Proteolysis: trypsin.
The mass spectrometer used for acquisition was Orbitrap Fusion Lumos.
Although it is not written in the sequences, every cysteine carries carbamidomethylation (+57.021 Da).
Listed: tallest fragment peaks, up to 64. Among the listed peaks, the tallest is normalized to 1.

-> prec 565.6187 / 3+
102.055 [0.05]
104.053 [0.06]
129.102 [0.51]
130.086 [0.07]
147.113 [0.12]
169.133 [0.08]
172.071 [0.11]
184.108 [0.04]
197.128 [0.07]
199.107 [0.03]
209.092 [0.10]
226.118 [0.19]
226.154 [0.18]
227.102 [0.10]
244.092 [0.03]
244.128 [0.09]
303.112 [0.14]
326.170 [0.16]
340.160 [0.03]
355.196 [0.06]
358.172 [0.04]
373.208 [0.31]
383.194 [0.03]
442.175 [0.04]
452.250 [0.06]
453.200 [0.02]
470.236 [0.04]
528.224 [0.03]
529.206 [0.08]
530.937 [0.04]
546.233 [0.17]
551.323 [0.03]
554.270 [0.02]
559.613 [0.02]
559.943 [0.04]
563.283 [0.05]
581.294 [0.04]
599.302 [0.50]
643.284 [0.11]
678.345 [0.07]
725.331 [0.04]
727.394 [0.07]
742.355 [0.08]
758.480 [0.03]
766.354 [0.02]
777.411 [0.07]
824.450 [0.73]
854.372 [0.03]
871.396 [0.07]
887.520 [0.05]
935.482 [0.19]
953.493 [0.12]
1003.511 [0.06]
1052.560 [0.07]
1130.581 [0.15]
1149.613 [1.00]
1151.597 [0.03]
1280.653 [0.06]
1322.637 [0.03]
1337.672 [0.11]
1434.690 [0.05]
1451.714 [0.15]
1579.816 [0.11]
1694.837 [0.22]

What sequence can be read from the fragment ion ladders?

From precursor m/z 565.6187 and charge 3+, the neutral mass comes to 1693.834 Da.

The y ladder begins at 19.018 (water plus a proton) and is read from the C-terminus:
y1 147.113: +128.095 = K
y3 373.208: +226.095 = a mass that would fit E + P
y5 599.302: +226.094 = a mass that would fit E + P
y6 727.394: +128.092 = K
y7 824.450: +97.056 = P
y8 953.493: +129.043 = E
y9 1052.560: +99.067 = V
y10 1149.613: +97.053 = P
y11 1280.653: +131.040 = M
y12 1337.672: +57.019 = G
y13 1451.714: +114.042 = N
y14 1579.816: +128.102 = K
Mass difference, last y ion to MH+: 115.03 = D

b ions: N-terminus first, starting mass one proton (1.007):
b2 244.128: +243.121 = a mass that would fit D + K, or G + W, or R + S
b3 358.172: +114.044 = N
b5 546.233: +188.061 = a mass that would fit G + M, or S + T
b6 643.284: +97.051 = P
b7 742.355: +99.071 = V
b8 871.396: +129.041 = E
b? 1322.637: +451.241 = residues left unassigned
Difference between MH+ less water and the last b ion: 354.19 = residues left unassigned

The steps fix DKNGMPVEPK[gap 226.094][gap 226.095]K, where a mass stands for residues that they leave open.

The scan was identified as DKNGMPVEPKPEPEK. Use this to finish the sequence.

PE accounts for the 226.094 gap (calc. 226.095).
PE accounts for the 226.095 gap (calc. 226.095).
Its calculated mass is 1693.835 Da, and the precursor gives 1693.834.

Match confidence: 99%
Fragment matches: E immonium at 102.06; M immonium at 104.05; y1-H2O at 129.10; y1-NH3 at 130.09; y1 at 147.11; internal-PV-CO at 169.13; internal-NG at 172.07; internal-PV at 197.13; b2-H2O at 226.12; internal-PK at 226.15; b2-NH3 at 227.10; b2 at 244.13; internal-NGM at 303.11; internal-PVE at 326.17; b3-H2O at 340.16; y3-H2O at 355.20; b3 at 358.17; y3 at 373.21; internal-EPKP at 452.25; internal-PEPE at 453.20; b5-H2O at 528.22; b5-NH3 at 529.21; b5 at 546.23; parent-H2O³⁺ at 559.61; parent-NH3³⁺ at 559.94; y5-H2O at 581.29; y5 at 599.30; b6 at 643.28; internal-PKPEPE at 678.35; b7-NH3 at 725.33; y6 at 727.39; b7 at 742.36; b14-NH3²⁺ at 766.35; y7 at 824.45; b8-NH3 at 854.37; b8 at 871.40; y8-H2O at 935.48; y8 at 953.49; y9 at 1052.56; y10 at 1149.61; y11 at 1280.65; b12 at 1322.64; y12 at 1337.67; y13-NH3 at 1434.69; y13 at 1451.71; y14 at 1579.82; parent at 1694.84